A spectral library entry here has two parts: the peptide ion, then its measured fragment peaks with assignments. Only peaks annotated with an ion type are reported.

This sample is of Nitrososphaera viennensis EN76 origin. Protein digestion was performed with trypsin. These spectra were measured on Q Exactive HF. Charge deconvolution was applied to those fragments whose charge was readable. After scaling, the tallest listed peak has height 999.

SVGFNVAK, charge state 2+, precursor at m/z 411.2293
(60.045, 49) a1
(72.081, 185) imm V
(84.081, 39) imm K-NH3
(87.056, 115) imm N
(120.081, 46) imm F
(129.102, 50) y1-H2O
(130.086, 18) y1-NH3
(147.112, 38) y1
(159.113, 999) a2
(187.108, 146) b2
(218.150, 66) y2
(244.129, 12) b3
(317.218, 43) y3
(319.140, 164) internal GFN
(418.207, 72) internal VGFN
(431.260, 34) y4
(578.329, 22) y5
(635.350, 415) y6
Certainty: very strong

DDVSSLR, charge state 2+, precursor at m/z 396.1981
(72.081, 973) imm V
(86.097, 712) imm L/I
(88.040, 115) a1
(112.087, 26) imm R-NH3
(158.092, 33) y1-NH3
(169.097, 17) internal VS-H2O
(173.128, 103) internal SL-CO
(175.119, 158) y1
(187.108, 57) internal VS
(201.123, 42) internal SL
(203.066, 252) a2
(215.102, 15) internal DV
(231.061, 277) b2
(271.177, 51) y2-NH3
(288.203, 31) y2
(302.133, 21) a3
(358.208, 22) y3-NH3
(375.234, 165) y3
(444.256, 29) y4-H2O
(445.241, 20) y4-NH3
(462.266, 999) y4
(561.335, 350) y5
Certainty: very strong

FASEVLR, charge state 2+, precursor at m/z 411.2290
(60.045, 14) imm S
(72.081, 156) imm V
(84.045, 26) imm E-H2O
(86.097, 481) imm L/I
(102.055, 13) imm E
(120.081, 999) imm F
(158.092, 19) y1-NH3
(159.076, 12) internal AS
(175.119, 128) y1
(185.165, 17) internal VL-CO
(189.087, 15) internal SE-CO
(191.118, 376) a2
(213.160, 14) internal VL
(217.082, 35) internal SE
(219.113, 153) b2
(271.176, 42) y2-NH3
(288.202, 39) y2
(316.151, 28) internal SEV
(370.244, 14) y3-NH3
(387.270, 105) y3
(516.313, 71) y4
(585.333, 11) y5-H2O
(603.344, 598) y5
(656.371, 50) y6-H2O
(674.381, 222) y6
Certainty: very strong